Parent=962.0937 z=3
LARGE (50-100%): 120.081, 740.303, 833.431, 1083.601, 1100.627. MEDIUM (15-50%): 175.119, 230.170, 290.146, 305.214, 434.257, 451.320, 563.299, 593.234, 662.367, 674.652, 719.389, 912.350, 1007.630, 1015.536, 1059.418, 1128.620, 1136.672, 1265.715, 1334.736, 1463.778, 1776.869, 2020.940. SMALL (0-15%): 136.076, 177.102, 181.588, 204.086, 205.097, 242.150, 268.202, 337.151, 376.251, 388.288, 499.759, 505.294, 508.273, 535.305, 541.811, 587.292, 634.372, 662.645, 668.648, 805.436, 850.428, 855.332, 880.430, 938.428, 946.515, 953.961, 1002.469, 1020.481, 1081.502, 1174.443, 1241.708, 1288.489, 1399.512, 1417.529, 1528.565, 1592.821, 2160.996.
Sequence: [+304.2071]-EEVGNIS[+79.9663]ILQENDFGDFGMDDR (99%)
Monoisotopic mass: 2883.2595 Da
Precursor error: -0.1 ppm
Backbone bonds with an ion: 16 of 21
From protein: Double-strand-break repair protein rad21 homolog (Rad21, Q61550)
Location: 147-168
Measured neutral mass: 2883.259 Da
Order not shown by the fragments: S7-Q10, G18-D20
Annotation: {"120.081": "immonium F", "175.119": "y1", "177.102": "internal FG-CO", "205.097": "internal FG", "242.150": "internal LQ", "290.146": "y2", "305.214": "whole tag", "434.257": "b1", "535.305": "a2", "563.299": "b2", "593.234": "y5", "634.372": "a3", "662.367": "b3", "719.389": "b4", "740.303": "y6", "805.436": "a5", "833.431": "b5", "855.332": "y7", "912.350": "y8", "946.515": "b6", "1015.536": "b7-H3PO4", "1059.418": "y9", "1128.620": "b8-H3PO4", "1174.443": "y10", "1241.708": "b9-H3PO4", "1288.489": "y11", "1399.512": "y12-H2O", "1417.529": "y12", "1528.565": "y13-NH3"}

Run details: Taxonomy: Mus musculus. Conditions of this sample: material: chondrocytes; extract: phosphopeptide enriched (Fe-NTA); fraction: 09. Enzyme used for proteolysis: trypsin. Spectra from Orbitrap Fusion Lumos.